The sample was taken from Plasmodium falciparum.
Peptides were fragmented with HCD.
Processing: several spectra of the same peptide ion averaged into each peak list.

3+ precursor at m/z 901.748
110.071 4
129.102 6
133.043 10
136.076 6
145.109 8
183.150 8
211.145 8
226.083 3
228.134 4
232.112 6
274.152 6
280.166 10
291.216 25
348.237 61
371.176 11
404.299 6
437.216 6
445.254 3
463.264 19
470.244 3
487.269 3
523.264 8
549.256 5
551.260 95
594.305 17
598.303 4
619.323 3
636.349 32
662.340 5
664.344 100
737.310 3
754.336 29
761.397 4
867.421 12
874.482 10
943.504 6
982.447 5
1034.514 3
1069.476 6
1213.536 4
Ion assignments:
y1 291.216
y2 348.237
y3 463.264
y4 594.305
y5 754.336
y6 867.421
y7 982.447
y8 1069.476
y10 1213.536
b1 274.152
b2 437.216
b3 551.260
b4 664.344
b5 761.397
b6 874.482
b7 1034.514
y3-H2O 445.254
y5-NH3 737.310
a3 523.264
a4 636.349
IP-CO internal 183.150
IP internal 211.145
NI internal 228.134
PLC(+57.02) internal 371.176
PLC(+57.02)V internal 470.244
PLC(+57.02)VQ internal 598.303
Imm-C(cam) 133.043
Imm-Y 136.076
whole tag 145.109
Proposed sequence: (+144.10)-EYNIPLC(+57.02)VQNDGSSDIC(+57.02)MDGK(+144.10) [firm, 99%]
Matched intensity: 90%
Bonds covered: 16 of 20